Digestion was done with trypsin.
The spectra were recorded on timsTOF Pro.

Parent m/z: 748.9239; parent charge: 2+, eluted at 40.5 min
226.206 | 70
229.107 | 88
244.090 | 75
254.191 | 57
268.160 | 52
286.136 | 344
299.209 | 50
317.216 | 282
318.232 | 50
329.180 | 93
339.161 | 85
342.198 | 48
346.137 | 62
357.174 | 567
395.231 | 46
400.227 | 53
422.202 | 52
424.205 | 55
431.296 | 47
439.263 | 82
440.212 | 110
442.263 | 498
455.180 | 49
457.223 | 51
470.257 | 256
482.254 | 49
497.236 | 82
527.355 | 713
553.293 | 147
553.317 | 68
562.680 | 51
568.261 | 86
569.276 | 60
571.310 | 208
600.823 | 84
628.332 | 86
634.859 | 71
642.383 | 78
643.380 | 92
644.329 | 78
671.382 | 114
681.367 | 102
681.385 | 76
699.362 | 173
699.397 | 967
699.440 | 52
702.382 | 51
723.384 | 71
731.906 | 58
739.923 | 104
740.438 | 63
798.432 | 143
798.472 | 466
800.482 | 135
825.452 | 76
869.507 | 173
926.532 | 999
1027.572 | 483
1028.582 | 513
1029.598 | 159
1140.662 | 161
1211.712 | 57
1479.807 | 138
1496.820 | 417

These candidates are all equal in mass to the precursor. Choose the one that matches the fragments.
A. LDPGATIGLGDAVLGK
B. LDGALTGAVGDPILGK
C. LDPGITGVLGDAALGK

Final answer: B, LDGALTGAVGDPILGK.

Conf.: 99%
Labelled peaks: 244.090 [internal DGA], 286.136 [b3+], 299.209 [y3-H2O+], 317.216 [y3+], 329.180 [a4+], 339.161 [b4-H2O+], 357.174 [b4+], 442.263 [a5+], 470.257 [b5+], 527.355 [y5+], 553.293 [b6-H2O+], 571.310 [b6+], 628.332 [b7+], 634.859 [y14++], 642.383 [y6+], 681.367 [b8-H2O+], 681.385 [y7-H2O+], 699.362 [b8+], 699.397 [y7+], 739.923 [p-H2O++], 798.432 [b9+], 798.472 [y8+], 869.507 [y9+], 926.532 [y10+], 1027.572 [y11+], 1028.582 [y11+ 13C], 1140.662 [y12+], 1211.712 [y13+], 1496.820 [p+]